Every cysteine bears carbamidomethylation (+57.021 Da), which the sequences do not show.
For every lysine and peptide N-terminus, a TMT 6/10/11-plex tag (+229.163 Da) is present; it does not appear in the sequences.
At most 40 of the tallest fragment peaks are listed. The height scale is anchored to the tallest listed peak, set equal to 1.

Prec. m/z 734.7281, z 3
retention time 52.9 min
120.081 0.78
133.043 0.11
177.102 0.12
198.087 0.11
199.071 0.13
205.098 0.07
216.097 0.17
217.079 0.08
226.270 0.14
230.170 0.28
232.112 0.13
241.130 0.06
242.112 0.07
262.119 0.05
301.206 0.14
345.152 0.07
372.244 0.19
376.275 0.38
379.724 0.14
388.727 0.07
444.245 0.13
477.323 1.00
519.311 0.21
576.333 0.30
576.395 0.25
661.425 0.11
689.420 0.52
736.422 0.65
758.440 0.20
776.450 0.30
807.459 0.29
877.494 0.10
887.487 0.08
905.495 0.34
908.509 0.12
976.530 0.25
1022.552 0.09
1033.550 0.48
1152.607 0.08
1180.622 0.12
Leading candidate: AAFGLSEAGFNTACVTK [99%]
Precursor error: +3.1 ppm; Protein's organism: Homo sapiens; Precursor neutral mass: 2201.162 Da; Order taken from the database: none
Ions assigned:
477.323: y2
120.081: Imm-F
736.422: y4
689.420: b5
1033.550: b9
376.275: y1
905.495: b7
576.333: b4
776.450: b6
807.459: y5
230.170: tag ion
976.530: b8
576.395: y3
519.311: b3
758.440: b6-H2O
372.244: b2
216.097: NT internal
301.206: b1
177.102: FG-CO internal
908.509: y6
1180.622: b10
133.043: Imm-C(cam)
198.087: NT-H2O internal
661.425: a5
877.494: a7
1022.552: y7
887.487: b7-H2O
205.098: FG internal
262.119: FN internal

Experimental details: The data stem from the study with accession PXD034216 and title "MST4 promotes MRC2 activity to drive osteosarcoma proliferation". Species of origin: Homo sapiens. Sample conditions: strain: SaOS-2; material: osteosarcoma cells; tmt mix: MST4 overexpression and empty vector control, three replicates each. The proteins had been digested by trypsin. Acquired on Orbitrap Fusion with HCD.